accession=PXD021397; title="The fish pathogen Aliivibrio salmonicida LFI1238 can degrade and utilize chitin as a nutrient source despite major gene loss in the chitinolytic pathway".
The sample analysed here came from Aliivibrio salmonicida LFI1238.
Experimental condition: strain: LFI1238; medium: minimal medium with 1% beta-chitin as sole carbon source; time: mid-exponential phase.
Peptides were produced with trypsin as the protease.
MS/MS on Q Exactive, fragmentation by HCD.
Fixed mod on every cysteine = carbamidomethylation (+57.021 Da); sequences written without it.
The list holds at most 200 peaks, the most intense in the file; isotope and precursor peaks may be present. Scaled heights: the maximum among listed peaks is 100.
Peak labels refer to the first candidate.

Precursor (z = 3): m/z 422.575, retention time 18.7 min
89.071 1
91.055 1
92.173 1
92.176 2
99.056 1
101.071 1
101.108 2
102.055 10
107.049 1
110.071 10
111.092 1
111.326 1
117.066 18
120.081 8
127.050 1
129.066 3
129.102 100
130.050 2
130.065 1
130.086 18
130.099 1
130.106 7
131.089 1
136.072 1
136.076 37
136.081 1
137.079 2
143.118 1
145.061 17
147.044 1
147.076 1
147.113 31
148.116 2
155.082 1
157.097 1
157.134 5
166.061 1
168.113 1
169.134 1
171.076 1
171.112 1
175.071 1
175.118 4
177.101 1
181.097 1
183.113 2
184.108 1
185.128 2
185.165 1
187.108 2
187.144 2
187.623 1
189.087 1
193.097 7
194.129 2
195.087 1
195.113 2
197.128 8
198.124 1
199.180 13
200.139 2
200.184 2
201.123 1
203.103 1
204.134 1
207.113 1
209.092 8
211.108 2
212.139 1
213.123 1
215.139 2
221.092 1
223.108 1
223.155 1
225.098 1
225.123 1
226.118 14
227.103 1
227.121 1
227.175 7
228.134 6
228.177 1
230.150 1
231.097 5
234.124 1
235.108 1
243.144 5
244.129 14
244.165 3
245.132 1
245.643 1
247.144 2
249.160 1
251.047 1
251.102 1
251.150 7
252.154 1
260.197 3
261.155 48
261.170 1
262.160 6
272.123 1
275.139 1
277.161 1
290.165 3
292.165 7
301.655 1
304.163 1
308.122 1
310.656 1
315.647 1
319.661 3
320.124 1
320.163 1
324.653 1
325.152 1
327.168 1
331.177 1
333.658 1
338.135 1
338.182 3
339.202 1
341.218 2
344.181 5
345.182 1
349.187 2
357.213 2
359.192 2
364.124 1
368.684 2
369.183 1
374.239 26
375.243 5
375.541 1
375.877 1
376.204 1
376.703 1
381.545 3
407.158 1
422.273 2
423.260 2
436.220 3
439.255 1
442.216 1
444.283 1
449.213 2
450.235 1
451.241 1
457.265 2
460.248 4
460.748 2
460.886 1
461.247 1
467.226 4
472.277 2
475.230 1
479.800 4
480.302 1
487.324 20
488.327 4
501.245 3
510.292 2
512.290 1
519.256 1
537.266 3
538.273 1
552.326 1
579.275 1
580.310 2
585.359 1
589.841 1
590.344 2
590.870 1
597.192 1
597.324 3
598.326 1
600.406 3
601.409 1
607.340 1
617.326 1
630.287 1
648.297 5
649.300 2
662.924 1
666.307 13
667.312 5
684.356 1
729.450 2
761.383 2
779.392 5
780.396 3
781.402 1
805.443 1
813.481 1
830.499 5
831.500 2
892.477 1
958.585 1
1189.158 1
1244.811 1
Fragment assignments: Imm-K = 101.11, Imm-E = 102.06, a2+ = 117.07, b2-H2O+ = 127.05, y1-H2O+ = 129.10, y1-NH3+ = 130.09, y1-NH3+ isotope = 131.09, Imm-Y = 136.08, Imm-Y isotope = 137.08, b2+ = 145.06, y1+ = 147.11, y1+ isotope = 148.12, y3++ = 187.62, int(GY-CO) = 193.10, int(IL-CO) = 199.18, int(IN-CO) = 200.14, int(IL-CO) isotope = 200.18, int(TE-CO) = 203.10, int(KT-H2O) = 212.14, int(GY) = 221.09, int(IL) = 227.18, int(IN) = 228.13, int(IL) isotope = 228.18, int(KT) = 230.15, int(TE) = 231.10, y2-H2O+ = 243.14, y2-NH3+ = 244.13, y4++ = 244.17, y2-NH3+ isotope = 245.13, y2+ = 261.16, y2+ isotope = 262.16, int(YK) = 292.17, b3+ = 308.12, b6-H2O++ = 324.65, b6++ = 333.66, int(LIN) = 341.22, int(TEI) = 344.18, int(TEI) isotope = 345.18, int(GYK) = 349.19, y3-NH3+ = 357.21, int(KTE) = 359.19, y3+ = 374.24, y3+ isotope = 375.24, b4+ = 436.22, int(GYKT) = 450.24, int(TEIL) = 457.27, int(KTEI) = 472.28, y8++ = 479.80, y8++ isotope = 480.30, y4+ = 487.32, y4+ isotope = 488.33, b5-H2O+ = 519.26, b5+ = 537.27, b5+ isotope = 538.27, y9-H2O++ = 552.33, y10++ = 589.84, y5+ = 600.41, y5+ isotope = 601.41, b6-H2O+ = 648.30, b6-H2O+ isotope = 649.30, b6+ = 666.31, b6+ isotope = 667.31, y6+ = 729.45, b7-H2O+ = 761.38, b7+ = 779.39, b7+ isotope = 780.40, b7+ 2nd isotope = 781.40, y7+ = 830.50, y7+ isotope = 831.50, b8+ = 892.48, y8+ = 958.59
Sequences that fit:
* SGYKTEILINK (0.99)
Modifications: none | Chemical formula: C57H96N14O18 | Matched intensity: 71% | Bond coverage: 10 of 10 | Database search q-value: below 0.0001 | Protein: Membrane protein (VSAL_I1251, B6EJY9) | Observed mass: 1264.703 Da
Further peaks fit a co-eluting peptide: LHSELSSSYLK [z=3] - b2+ = 251.15, y2+ = 260.20, b3+ = 338.18, y3+ = 423.26, b4+ = 467.23, y4+ = 510.29, b5+ = 580.31, y5+ = 597.32, y6+ = 684.36